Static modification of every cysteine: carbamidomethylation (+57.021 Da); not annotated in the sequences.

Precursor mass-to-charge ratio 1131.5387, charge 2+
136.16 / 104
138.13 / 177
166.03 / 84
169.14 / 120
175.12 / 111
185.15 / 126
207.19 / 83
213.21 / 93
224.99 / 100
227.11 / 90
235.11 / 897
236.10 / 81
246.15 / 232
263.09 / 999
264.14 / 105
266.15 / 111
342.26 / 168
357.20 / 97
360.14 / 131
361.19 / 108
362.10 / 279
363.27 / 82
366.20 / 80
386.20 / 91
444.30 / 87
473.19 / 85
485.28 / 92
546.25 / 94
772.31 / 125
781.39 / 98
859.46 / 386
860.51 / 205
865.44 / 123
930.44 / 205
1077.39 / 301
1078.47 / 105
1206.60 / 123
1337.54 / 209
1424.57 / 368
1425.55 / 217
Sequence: VYVIEPHSMEFAPCQVEAR (99%)
Mods: only the fixed ones
Calculated monoisotopic mass: 2261.0609 Da
Precursor mass error: +0.9 ppm
Intensity explained: 70%
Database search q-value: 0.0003
Peak assignments: 263.09 is b(2), 235.11 is a(2), 859.46 is y(7), 1424.57 is y(12), 1077.39 is y(9), 362.10 is b(3), 246.15 is y(2), 1425.55 is y(12) M+1, 1337.54 is y(11), 860.51 is y(7) M+1, 930.44 is y(8), 772.31 is y(13)-H2O^2, 1206.60 is y(10), 175.12 is y(1), 1078.47 is y(9) M+1, 136.16 is Imm-Y, 781.39 is y(13)^2, 357.20 is y(3)-H2O, 363.27 is b(3) M+1

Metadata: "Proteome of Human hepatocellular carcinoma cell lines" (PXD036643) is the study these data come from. Material from Homo sapiens was analysed. Sample details: run type: fraction series; strain: HCCLM3; material: cultured cells; health: hepatocellular carcinoma; medium: DMEM with 10% fetal bovine serum; extract: whole-cell lysate tryptic peptides, high-pH reversed-phase fractionated; fraction: 4. Protease for the digest: trypsin. Tandem mass spectra were obtained on Q Exactive HF by means of HCD fragmentation. The fragment scans are low resolution (about ±0.5 m/z).